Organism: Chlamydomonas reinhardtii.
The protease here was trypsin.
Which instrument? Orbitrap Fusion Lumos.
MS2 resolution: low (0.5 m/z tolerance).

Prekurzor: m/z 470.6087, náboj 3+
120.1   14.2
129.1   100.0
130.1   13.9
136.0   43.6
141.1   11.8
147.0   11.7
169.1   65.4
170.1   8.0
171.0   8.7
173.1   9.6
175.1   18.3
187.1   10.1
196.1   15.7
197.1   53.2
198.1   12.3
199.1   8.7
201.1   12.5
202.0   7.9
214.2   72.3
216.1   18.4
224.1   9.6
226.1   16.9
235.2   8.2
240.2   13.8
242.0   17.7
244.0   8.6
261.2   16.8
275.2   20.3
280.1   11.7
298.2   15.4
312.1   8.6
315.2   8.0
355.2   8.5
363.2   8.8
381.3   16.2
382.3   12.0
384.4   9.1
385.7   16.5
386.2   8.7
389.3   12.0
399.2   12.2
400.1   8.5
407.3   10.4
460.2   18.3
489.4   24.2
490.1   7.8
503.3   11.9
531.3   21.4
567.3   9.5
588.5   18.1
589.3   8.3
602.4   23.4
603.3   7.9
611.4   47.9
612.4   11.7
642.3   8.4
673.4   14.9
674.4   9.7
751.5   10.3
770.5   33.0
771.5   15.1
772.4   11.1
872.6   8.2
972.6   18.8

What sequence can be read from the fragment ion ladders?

The precursor appears at m/z 470.6087 with charge 3+; its neutral mass is 1408.804 Da.

We read the y series from the C-terminus, starting from water plus a proton (19.018):
y1 147.0: +128.0 = K/Q
y 261.2: +114.2 = tentatively N, or G + G
y 389.3: +128.1 = K/Q
y 460.2: +70.9 = A
y 531.3: +71.1 = A
y 602.4: +71.1 = A
y 673.4: +71.0 = A
y 770.5: +97.1 = P
y 972.6: +202.1 = possibly A + M, or D + S, or T + T
The gap from the last y ion to the whole peptide (MH+) is 437.2, which corresponds to a gap of unknown composition

The steps fix (437.2 Da)(202.1 Da)PAAAA(K/Q)(114.2 Da)(K/Q), where a mass stands for residues that they leave open.

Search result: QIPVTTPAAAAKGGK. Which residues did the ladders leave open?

437.2 = QIPV (calculated 437.264)
202.1 = TT (calculated 202.095)
114.2 = GG (calculated 114.043)
Its calculated mass is 1408.804 Da, and the precursor gives 1408.804.

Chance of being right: 99%
Assignments: y1-18 = 129.1 | y1 = 147.0 | y2-17 = 187.1 | a2 = 214.2 | y3 = 261.2 | y9^2 = 385.7 | y4 = 389.3 | y5 = 460.2 | y6 = 531.3 | y7 = 602.4 | y7 13C = 603.3 | y8 = 673.4 | y9 = 770.5 | y9 13C = 771.5 | y11 = 972.6